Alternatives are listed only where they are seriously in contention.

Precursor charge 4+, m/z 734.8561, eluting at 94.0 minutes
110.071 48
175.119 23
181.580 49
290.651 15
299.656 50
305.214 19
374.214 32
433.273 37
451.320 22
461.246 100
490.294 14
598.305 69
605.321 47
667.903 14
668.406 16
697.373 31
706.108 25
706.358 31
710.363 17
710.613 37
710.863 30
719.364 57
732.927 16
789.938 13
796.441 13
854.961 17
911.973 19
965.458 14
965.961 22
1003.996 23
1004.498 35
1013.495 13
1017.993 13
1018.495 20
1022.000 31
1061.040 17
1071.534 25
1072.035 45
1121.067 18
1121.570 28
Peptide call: [TMTpro]-QGDNIS[Phospho]DDEDEVRVALVVHSGAAR (confidence 99%)
Modified residues: a TMTpro tag on the N-terminus and phosphorylation on S6
Molecular formula: C112[13C]7H196N35[15N]2O47P
Calculated monoisotopic mass: 2935.3997 Da
Mass error: -1.5 ppm
Explained intensity: 81%
Cleavages seen: 13 of 23
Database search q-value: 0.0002
Labelled peaks: y1 +R 175.12, y4 +GAA 374.21, y5 +S 461.25, y6 +H 598.31, y6++ 299.66, y7 +V 697.37, y8 +V 796.44, y13++ 667.90, y15++ +DE 789.94, y17++ +DE 911.97, b1 +[TMTpro]-Q 433.27, b2 +G 490.29, b3 +D 605.32, b4 +N 719.36, y6-H2O++ 290.65, y19-H3PO4++ 1004.00, b15-H3PO4++ 965.46, b16-H3PO4++ 1022.00, b17-H3PO4++ 1071.53, b18-H3PO4++ 1121.07, prec-H3PO4++++ 710.36, immonium H 110.07, intact tag 305.21, y13++ iso1 668.41, prec-H3PO4++++ iso1 710.61, prec-H3PO4++++ iso2 710.86, b15-H3PO4++ iso1 965.96, y19-H3PO4++ iso1 1004.50, b17-H3PO4++ iso1 1072.04, b18-H3PO4++ iso1 1121.57

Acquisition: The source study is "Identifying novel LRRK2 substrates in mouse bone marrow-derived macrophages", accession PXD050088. The sample was sourced from Mus musculus. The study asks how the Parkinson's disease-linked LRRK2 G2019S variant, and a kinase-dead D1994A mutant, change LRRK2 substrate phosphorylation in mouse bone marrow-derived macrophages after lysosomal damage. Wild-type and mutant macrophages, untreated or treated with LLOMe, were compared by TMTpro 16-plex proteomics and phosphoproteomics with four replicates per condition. The sample: material: bone marrow-derived macrophages. Proteolysis was carried out with trypsin. Setup: Orbitrap Eclipse, HCD.